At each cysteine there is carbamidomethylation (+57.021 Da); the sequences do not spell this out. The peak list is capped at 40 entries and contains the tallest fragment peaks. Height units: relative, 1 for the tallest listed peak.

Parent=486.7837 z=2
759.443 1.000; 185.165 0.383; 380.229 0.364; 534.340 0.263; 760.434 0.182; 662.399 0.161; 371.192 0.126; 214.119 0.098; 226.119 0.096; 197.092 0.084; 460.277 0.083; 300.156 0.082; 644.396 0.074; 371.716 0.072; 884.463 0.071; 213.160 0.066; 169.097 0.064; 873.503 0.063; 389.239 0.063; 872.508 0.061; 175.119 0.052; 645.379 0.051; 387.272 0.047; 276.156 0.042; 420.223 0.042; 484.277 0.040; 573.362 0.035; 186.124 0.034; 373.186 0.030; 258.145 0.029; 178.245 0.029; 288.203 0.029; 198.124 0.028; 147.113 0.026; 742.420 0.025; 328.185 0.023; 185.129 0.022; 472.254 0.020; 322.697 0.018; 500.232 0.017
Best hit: VNPQFVLR
Conf.: 99%
Lower-ranked matches: none close
Modifications: none
Formula: C45H73N13O11
Calculated monoisotopic mass: 971.5553 Da
Mass error: -2.5 ppm
Bond coverage: 6 of 7
Protein: Methyl-viologen-reducing hydrogenase, delta subunit (Maut_01014, A0A1D7X968)
Protein positions: 51-58
Explained peaks: 175.119 y1; 186.124 a2; 197.092 b2-NH3; 198.124 internal PQ-CO; 214.119 b2; 226.119 internal PQ; 288.203 y2; 371.716 y6-NH3++; 373.186 internal PQF; 380.229 y6++; 387.272 y3; 472.254 internal PQFV; 534.340 y4; 662.399 y5; 742.420 y6-NH3
Probable second peptide in the scan: VIDAIALEK, 2+, precursor 486.29. Ions: 147.113 y1; 213.160 b2; 276.156 y2; 328.185 b3; 389.239 y3; 460.277 y4; 573.362 y5; 644.396 y6; 872.508 y8

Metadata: The sample is from Moorella thermoacetica ATCC 39073. Sample details: strain: ATCC 39073. Protease used: trypsin. Run on Orbitrap Fusion Lumos, fragmented with HCD.